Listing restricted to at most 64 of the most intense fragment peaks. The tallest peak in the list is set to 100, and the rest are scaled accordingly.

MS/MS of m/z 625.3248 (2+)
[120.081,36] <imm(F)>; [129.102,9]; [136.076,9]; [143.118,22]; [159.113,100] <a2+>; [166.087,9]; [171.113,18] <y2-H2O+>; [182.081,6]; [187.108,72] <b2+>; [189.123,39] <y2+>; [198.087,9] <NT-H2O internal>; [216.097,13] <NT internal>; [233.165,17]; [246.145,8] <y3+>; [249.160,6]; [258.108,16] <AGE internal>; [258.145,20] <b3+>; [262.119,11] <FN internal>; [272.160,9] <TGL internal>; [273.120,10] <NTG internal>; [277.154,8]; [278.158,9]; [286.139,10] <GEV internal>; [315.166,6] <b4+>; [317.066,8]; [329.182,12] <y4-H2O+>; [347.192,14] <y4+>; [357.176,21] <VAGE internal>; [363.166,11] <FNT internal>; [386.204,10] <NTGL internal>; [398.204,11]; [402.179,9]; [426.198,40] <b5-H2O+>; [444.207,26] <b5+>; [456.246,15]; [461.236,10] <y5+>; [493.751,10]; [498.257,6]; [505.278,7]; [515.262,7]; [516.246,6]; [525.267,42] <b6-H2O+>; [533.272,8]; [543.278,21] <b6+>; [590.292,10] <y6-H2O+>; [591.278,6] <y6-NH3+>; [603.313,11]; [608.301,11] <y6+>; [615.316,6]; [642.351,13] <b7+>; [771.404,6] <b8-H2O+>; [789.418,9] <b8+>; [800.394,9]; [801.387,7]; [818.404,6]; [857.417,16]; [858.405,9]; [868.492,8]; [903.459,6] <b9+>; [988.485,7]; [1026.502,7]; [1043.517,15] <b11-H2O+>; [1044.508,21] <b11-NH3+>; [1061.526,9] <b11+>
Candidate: SVAGEVVFNTGLG - secure
Modified residues: none; Formula: C55H88N14O19; Mass error: +0.0 ppm; Share of listed intensity explained: 72%; Cleavages seen: 10 of 12; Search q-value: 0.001; Source protein: Carbamoyl-phosphate synthase [ammonia], mitochondrial (CPS1, P31327); Location: 66-78; Organism: Homo sapiens; Observed mass: 1248.635 Da

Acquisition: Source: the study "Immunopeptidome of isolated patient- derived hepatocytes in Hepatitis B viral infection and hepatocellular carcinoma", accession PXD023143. Organism(s): Homo sapiens. Enzyme: none (no digestion step). Spectra were recorded on Orbitrap Fusion Lumos using HCD fragmentation.